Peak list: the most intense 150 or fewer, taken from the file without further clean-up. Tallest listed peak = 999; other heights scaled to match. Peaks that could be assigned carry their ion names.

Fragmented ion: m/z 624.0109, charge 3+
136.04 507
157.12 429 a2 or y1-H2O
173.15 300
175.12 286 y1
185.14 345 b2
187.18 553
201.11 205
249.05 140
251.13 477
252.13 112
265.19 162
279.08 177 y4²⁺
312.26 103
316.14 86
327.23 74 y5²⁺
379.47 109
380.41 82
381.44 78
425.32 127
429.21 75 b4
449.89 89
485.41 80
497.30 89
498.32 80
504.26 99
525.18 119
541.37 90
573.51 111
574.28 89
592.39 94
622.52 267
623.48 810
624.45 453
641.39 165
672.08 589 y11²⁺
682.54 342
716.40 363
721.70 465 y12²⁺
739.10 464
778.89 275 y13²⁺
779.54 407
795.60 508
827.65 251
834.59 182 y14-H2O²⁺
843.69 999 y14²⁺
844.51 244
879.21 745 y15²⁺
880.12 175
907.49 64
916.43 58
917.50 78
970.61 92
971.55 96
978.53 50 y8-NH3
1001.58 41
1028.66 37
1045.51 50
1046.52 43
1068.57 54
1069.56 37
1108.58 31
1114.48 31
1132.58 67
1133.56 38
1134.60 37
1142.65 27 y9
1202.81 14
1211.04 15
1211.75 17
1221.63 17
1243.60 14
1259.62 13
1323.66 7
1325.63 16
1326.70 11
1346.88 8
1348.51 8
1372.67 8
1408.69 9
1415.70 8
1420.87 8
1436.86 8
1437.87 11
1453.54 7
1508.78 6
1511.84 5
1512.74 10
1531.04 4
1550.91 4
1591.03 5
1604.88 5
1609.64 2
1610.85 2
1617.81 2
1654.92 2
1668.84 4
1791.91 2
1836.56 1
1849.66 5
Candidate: LAEDVVTFQTLPPQRR - very strong
Elemental formula: C83H136N24O25 | Calculated mass: 1869.0108 Da | Intensity explained: 33% | Bond coverage: 9 of 15 | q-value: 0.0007 | Species: Homo sapiens | Residues whose order the peaks leave open: V6-T7, F8-L11, P13-R15

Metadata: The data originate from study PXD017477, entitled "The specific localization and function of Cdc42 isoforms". The sample derives from Homo sapiens. The sample: strain: HEK; material: cell lysate; extract: GFP-Trap immunoprecipitation, on-bead trypsin/LysC digest; time: 2 days after transfection. Protease: trypsin. Run on Orbitrap Fusion, fragmented with HCD. Fragment masses are of low resolution, good to about 0.5 m/z.